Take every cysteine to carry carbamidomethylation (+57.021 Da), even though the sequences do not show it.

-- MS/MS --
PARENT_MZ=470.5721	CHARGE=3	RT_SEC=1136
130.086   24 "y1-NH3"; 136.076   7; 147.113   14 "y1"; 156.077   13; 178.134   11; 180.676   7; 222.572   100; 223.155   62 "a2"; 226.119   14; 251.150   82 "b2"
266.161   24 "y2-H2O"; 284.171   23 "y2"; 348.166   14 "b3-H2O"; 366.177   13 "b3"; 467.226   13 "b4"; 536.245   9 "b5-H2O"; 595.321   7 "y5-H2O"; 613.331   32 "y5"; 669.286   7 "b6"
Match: HLDTSDKSELHK
Posterior probability: 0.99
Explained intensity: 68%
Cleavages seen: 7 of 11
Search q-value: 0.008
Source protein: Regulator of nonsense transcripts 1 isogeny (KK1_013334, A0A151TIY4)
Position in protein: 578-589
Protein's organism: Cajanus cajan
Precursor neutral mass: 1408.694 Da

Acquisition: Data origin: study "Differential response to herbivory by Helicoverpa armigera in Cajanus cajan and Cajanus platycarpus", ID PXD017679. Sample origin: Cajanus cajan. The peptides come from proteins digested with trypsin. Spectra from Q Exactive HF.